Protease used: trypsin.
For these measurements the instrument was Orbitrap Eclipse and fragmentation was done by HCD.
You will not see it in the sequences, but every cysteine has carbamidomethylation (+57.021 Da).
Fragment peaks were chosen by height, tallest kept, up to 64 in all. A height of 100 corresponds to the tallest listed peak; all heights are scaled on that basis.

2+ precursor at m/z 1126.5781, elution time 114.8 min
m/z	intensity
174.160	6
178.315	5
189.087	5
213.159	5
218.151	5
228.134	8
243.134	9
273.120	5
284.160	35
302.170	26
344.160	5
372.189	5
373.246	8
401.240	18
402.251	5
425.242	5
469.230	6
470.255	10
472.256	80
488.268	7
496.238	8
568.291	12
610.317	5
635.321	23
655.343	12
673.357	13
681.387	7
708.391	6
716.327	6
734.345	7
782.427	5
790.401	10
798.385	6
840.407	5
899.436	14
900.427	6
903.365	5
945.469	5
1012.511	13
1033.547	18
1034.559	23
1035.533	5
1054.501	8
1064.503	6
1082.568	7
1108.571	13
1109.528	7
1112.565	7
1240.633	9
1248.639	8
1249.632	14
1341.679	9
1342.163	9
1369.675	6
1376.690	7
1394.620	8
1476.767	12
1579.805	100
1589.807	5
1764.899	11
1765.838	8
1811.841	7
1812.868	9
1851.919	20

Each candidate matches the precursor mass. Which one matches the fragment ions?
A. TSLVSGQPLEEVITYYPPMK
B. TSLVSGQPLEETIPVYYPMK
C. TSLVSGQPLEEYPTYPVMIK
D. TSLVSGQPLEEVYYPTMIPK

The answer is TSLVSGQPLEEVITYYPPMK, option A.

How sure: near certain, 99%
Fragment matches: 189.087: b2 | 213.159: int. LV | 243.134: int. LE | 273.120: int. SGQ | 284.160: b3-H2O | 302.170: b3 | 372.189: int. VSGQ | 373.246: a4 | 401.240: b4 | 469.230: int. PLEE | 470.255: b5-H2O | 472.256: y4 | 488.268: b5 | 635.321: y5 | 655.343: b7-H2O | 673.357: b7 | 790.401: y13²⁺ | 798.385: y6 | 899.436: y7 | 1012.511: b10 | 1240.633: b12 | 1369.675: y11 | 1579.805: y13 | 1764.899: y15 | 1851.919: y16